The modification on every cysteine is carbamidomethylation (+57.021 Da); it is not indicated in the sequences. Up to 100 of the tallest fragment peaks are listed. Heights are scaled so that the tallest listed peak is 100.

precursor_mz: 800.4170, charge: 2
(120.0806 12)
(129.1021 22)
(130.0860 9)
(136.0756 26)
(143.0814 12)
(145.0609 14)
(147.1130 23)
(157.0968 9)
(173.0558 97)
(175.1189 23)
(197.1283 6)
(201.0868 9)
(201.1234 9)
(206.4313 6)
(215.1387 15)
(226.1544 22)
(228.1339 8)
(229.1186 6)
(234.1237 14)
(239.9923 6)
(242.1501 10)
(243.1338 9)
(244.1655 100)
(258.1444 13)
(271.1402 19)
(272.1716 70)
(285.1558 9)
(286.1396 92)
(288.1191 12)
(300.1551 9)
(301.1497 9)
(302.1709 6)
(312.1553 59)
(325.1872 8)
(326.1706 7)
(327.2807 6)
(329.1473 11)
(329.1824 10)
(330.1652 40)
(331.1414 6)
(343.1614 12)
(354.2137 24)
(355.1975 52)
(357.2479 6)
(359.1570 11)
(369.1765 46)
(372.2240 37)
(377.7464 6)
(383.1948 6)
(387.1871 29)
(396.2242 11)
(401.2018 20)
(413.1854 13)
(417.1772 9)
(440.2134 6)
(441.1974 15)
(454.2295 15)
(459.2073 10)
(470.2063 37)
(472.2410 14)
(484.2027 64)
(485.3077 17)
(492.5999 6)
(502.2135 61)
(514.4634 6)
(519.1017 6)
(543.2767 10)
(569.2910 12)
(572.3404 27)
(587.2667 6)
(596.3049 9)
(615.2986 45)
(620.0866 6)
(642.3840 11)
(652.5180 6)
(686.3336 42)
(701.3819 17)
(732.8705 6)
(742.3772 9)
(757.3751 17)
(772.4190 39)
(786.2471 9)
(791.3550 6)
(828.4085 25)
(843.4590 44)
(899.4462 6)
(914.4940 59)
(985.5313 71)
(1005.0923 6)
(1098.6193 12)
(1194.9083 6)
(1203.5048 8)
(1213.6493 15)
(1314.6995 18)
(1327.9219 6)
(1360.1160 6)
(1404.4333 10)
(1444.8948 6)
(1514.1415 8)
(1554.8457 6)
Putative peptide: (carb)-EITDIAAAAESLQPK
Match confidence: 99%
Runners-up: none close
Modifications: carbamylation on the N-terminus
Calculated monoisotopic mass: 1598.8152 Da
Matched intensity: 71%
Cleavages seen: 14 of 14
Species: Homo sapiens
Precursor neutral mass: 1598.819 Da
Ions assigned: y1-H2O (129.1021); y1-NH3 (130.0860); int(AA) (143.0814); a1 (145.0609); y1 (147.1130); b1 (173.0558); int(IT-H2O) (197.1283); int(AE) (201.0868); int(SL) (201.1234); int(IT) (215.1387); y2-H2O (226.1544); int(DI) (229.1186); int(LQ) (242.1501); y2 (244.1655); a2 (258.1444); int(AAAA) (285.1558); b2 (286.1396); int(AES) (288.1191); int(DIA) (300.1551); int(ITD-H2O) (312.1553); int(SLQ) (329.1824); int(ITD) (330.1652); int(AAAE) (343.1614); y3-H2O (354.2137); y3-NH3 (355.1975); int(AAES) (359.1570); b3-H2O (369.1765); y3 (372.2240); b3 (387.1871); int(TDIA) (401.2018); b4-H2O (484.2027); y4 (485.3077); b4 (502.2135); y5 (572.3404); b5 (615.2986); b6 (686.3336); y6 (701.3819); b7 (757.3751); y7 (772.4190); b8 (828.4085); y8 (843.4590); b9 (899.4462); y9 (914.4940); y10 (985.5313); y11 (1098.6193); y12 (1213.6493); y13 (1314.6995)

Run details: Biological source: Homo sapiens. The sample: clinical group: histologically normal; time: adult; material: CD4+ T cells; extract: basic reversed-phase peptide fractionation; method: basic reversed-phase fractionation, LTQ Orbitrap Elite; fraction: 08. Digested with trypsin. Frag. method: HCD.